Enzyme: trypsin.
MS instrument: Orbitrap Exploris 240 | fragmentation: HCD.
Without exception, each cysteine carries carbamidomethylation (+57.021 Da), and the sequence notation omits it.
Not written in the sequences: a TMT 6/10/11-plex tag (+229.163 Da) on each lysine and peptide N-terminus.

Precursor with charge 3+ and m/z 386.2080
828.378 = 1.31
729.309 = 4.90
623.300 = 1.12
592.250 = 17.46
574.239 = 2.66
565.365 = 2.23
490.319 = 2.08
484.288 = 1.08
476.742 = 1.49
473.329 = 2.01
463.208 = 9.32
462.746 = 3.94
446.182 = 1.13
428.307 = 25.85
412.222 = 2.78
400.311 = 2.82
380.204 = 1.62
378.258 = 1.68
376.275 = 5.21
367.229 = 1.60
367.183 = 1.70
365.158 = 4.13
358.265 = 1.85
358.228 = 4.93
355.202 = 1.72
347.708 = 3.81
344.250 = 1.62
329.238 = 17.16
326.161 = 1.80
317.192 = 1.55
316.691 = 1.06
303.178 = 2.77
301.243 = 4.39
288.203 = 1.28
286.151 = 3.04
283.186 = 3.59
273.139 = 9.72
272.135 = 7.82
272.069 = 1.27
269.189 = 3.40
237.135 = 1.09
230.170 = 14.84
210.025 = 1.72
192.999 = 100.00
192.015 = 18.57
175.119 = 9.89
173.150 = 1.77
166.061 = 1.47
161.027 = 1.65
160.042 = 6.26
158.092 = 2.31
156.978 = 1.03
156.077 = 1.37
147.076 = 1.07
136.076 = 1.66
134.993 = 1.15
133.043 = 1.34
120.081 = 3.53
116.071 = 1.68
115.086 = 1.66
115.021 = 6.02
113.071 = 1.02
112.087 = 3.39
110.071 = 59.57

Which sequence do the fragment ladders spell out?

For precursor m/z 386.2080 and charge 3+: neutral mass 1155.602 Da.

From the C-terminus, the y series, with water plus one proton (19.018) as its origin:
y1 175.119: +156.101 = R
y2 303.178: +128.059 = Q
y3 463.208: +160.030 = C(+57.02)
y4 592.250: +129.042 = E
y5 729.309: +137.059 = H
y6 828.378: +99.069 = V
From the last y ion to the intact peptide (MH+): 328.23 = V with the terminal +229.16

b ions read from the N-terminal end; the starting point is a proton (1.007):
b1 329.238: +328.231 = V with the terminal +229.16
b2 428.307: +99.069 = V
b3 565.365: +137.058 = H

It matches VVHECQR, which is 1155.602 Da by calculation.

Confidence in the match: 99%
Labelled peaks: 175.119 [y_1], 303.178 [y_2], 463.208 [y_3], 592.250 [y_4], 729.309 [y_5], 365.158 [y_5++], 828.378 [y_6], 329.238 [b_1], 428.307 [b_2], 565.365 [b_3], 283.186 [b_3++], 347.708 [b_4++], 158.092 [y_1-NH3], 286.151 [y_2-NH3], 446.182 [y_3-NH3], 574.239 [y_4-H2O], 301.243 [a_1], 400.311 [a_2], 380.204 [prec-H2O+++], 237.135 [VH internal], 110.071 [H immonium], 112.087 [R-NH3 immonium], 133.043 [C(cam) immonium], 230.170 [tag ion]